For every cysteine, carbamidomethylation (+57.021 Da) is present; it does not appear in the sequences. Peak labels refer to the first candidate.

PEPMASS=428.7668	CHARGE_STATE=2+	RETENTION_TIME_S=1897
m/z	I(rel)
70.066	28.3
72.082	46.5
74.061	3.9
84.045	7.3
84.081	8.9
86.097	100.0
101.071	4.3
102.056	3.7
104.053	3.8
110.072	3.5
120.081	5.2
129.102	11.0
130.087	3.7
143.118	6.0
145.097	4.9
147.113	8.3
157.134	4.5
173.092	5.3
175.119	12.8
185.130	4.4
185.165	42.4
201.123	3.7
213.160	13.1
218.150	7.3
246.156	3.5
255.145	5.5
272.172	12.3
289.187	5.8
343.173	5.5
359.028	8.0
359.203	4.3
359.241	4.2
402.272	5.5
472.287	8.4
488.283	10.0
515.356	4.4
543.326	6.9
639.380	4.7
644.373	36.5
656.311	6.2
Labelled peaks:
70.066  imm P
72.082  imm V
74.061  imm T
86.097  imm L/I
145.097  internal-TA-CO
157.134  internal-AL-CO
173.092  internal-TA
175.119  y_1
185.130  internal-AL
185.165  a_2
201.123  internal-VT
213.160  b_2
255.145  y_2-NH3
272.172  y_2
359.203  y_3
472.287  y_4
543.326  y_5
644.373  y_6
Suggested sequence: LVTALSPR
Probability: 99%
Not ruled out: none
Formula: C38H69N11O11 | Error: +1.5 ppm | Share of listed intensity explained: 72% | Cleavages seen: 6 of 7 | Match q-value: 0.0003 | From protein: Tetratricopeptide repeat protein (MXAN_5499, Q1D131) | Position in protein: 383-390 | Organism: Myxococcus xanthus | Observed mass: 855.519 Da | Order not fixed by the main ion series: L1-V2

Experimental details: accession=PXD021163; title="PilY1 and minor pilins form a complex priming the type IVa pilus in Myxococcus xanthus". The material is from Myxococcus xanthus DK 1622. Recorded for this sample: strain: DK1622 derivative. The peptides result from digestion with trypsin. Instrument = Q Exactive.